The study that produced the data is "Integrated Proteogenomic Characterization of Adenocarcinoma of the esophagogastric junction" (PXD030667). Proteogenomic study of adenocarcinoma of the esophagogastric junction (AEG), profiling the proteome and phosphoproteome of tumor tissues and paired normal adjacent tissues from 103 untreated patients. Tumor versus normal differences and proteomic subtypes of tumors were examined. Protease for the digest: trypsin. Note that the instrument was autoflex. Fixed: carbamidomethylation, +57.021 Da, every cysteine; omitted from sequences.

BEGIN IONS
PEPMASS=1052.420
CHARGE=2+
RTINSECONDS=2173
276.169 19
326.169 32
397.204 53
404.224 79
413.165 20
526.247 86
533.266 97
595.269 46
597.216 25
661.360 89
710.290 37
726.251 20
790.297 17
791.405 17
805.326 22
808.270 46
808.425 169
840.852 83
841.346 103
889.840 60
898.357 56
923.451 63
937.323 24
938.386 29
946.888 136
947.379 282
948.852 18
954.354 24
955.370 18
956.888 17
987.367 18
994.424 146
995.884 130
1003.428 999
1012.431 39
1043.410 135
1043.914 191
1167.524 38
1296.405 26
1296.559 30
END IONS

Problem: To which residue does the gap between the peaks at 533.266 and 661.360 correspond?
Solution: That is a gap of 128.094, so it matches lysine (K) (residue mass 128.095).

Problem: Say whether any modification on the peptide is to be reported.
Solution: Yep: phosphorylation on S6.

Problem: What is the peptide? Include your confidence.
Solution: LPDAES(ph)DEDEDFKEQTR
How sure: almost certain

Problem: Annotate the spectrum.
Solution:
mz,ion
276.169,y2
404.224,y3
533.266,y4
661.360,y5
808.425,y6
923.451,y7
1167.524,y9
1296.559,y10
889.840,y14^2+
995.884,y16^2+
326.169,b3
397.204,b4
526.247,b5
808.270,b7
937.323,b8
1296.405,b11
791.405,y6-NH3
805.326,y13-H3PO4^2+
840.852,y14-H3PO4^2+
898.357,y15-H3PO4^2+
946.888,y16-H3PO4^2+
987.367,y16-NH3^2+
595.269,b6-H3PO4
710.290,b7-H3PO4
954.354,b9-H3PO4
1003.428,parent-H3PO4^2+
1043.410,parent-H2O^2+
1043.914,parent-NH3^2+
413.165,internal PDAE
841.346,y14-H3PO4^2+ isotope

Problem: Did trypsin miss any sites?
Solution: 1 (after K13).

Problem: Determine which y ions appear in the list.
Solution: y2, y3, y4, y5, y6, y7, y9, y10, y14 and y16.

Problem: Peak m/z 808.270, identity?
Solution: m/z 808.270 represents b7, namely the first 7 residues (LPDAESD), charge 1+.

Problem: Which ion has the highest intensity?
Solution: Peak m/z 1003.428 -> parent-H3PO4^2+: the whole peptide after loss of phosphoric acid.